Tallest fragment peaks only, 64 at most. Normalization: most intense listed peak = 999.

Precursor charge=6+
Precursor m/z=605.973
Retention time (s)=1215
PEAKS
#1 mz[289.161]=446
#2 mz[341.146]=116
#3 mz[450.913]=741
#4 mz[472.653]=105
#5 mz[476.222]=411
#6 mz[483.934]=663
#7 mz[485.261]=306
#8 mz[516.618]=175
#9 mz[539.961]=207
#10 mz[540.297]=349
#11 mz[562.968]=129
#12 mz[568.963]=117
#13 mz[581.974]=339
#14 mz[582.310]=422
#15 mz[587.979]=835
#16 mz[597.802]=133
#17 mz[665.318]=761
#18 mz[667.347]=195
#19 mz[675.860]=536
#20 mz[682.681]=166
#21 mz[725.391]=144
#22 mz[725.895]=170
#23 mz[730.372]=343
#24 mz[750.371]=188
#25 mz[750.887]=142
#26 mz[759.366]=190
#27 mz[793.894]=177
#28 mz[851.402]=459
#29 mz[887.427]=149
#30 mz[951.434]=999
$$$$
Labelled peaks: 289.161 -> y(3) | 951.434 -> y(11) | 476.222 -> y(11)++ | 665.318 -> y(15)++ | 750.371 -> y(17)++ | 793.894 -> y(18)++ | 851.402 -> y(19)++ | 675.860 -> b(12)++ | 450.913 -> b(12)+++ | 725.391 -> b(13)++ | 483.934 -> b(13)+++ | 539.961 -> b(15)+++ | 568.963 -> b(16)+++ | 587.979 -> b(17)+++ | 730.372 -> b(22)+++ | 667.347 -> b(12)-NH3++ | 341.146 -> int GPAD | 540.297 -> b(15)+++ 13C | 725.895 -> b(13)++ 13C
Possible identities:
- RFHRPLRGSGADVPASGPADSGLGLAHPGHAGAGDGGR - 0.90
Mods: none | Calculated monoisotopic mass: 3629.8061 Da | Explained intensity: 78% | Protein: Holdfast synthesis protein HfsA (hfsA, A0A0H3CCB5) | Position in protein: 462-499 | Protein's organism: Caulobacter vibrioides | Precursor neutral mass: 3629.794 Da | Stretches of unproven order: R1-D12, P14-A15, P18-A19, G24-H27, P28-D35, G36-R38

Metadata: Source organism: Caulobacter vibrioides. The study maps protein interaction partners of the cell-division regulator DipM and its autolysin targets in Caulobacter crescentus by crosslinking co-immunoprecipitation and mass spectrometry. These runs belong to the SdpA-FLAG bait experiment, in which the FLAG-tagged lytic transglycosylase SdpA is compared with an untagged SdpA control strain. Recorded for this sample: strain: NA1000 derivative; material: cells; extract: anti-FLAG co-immunoprecipitation after formaldehyde crosslinking. The peptides result from digestion with trypsin. Spectra were acquired by HCD fragmentation; the instrument was Q Exactive Plus.